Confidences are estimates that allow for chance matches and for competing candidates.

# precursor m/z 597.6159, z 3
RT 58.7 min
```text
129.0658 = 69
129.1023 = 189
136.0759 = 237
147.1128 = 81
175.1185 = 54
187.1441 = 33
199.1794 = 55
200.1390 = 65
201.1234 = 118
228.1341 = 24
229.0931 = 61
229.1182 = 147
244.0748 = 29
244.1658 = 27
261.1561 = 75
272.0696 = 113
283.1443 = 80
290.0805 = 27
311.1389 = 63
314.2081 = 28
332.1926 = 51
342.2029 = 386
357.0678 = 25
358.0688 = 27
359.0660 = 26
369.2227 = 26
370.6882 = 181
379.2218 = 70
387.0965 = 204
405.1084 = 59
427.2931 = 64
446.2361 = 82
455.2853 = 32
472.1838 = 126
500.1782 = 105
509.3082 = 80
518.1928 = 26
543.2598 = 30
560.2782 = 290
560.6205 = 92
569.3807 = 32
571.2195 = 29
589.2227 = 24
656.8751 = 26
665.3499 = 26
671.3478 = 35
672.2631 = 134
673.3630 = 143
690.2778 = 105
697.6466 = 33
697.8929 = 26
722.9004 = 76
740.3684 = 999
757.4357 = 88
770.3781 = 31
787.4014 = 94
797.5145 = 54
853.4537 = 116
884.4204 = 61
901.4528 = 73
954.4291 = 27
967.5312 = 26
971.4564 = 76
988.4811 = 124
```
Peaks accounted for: {"560.2782": "y5", "387.0965": "b3-H2O", "129.1023": "y1-H2O", "673.3630": "y6", "672.2631": "b6-H2O", "988.4811": "y9", "272.0696": "b2-H2O", "500.1782": "b4-H2O", "690.2778": "b6", "787.4014": "y7", "446.2361": "y4", "147.1128": "y1", "971.4564": "y9-NH3", "261.1561": "y2", "901.4528": "y8", "884.4204": "y8-NH3", "405.1084": "b3", "332.1926": "y3", "770.3781": "y7-NH3", "571.2195": "b5-H2O", "290.0805": "b2", "518.1928": "b4"}
Match: EC[Carbamidomethyl]DIATLSNNLNNANK [0.99]
Modified residues: carbamidomethylation on C2; Elemental formula: C71H119N23O29S; Theoretical neutral mass: 1789.8265 Da; Error: -0.3 ppm; Matched intensity: 36%; Cleavages seen: 13 of 15; Source protein: E3 ubiquitin-protein ligase Topors (TOPORS, Q9NS56); Residues: 965-980; Order not fixed by the main ion series: E1-C2, A5-T6

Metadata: The sample analysed here came from Homo sapiens. Conditions of this sample: strain: U2OS; treatment: untreated; time: 0 h; extract: His10-SUMO-2 conjugate purification (denaturing). Enzymatic digestion was performed using trypsin. The spectra were recorded with HCD fragmentation.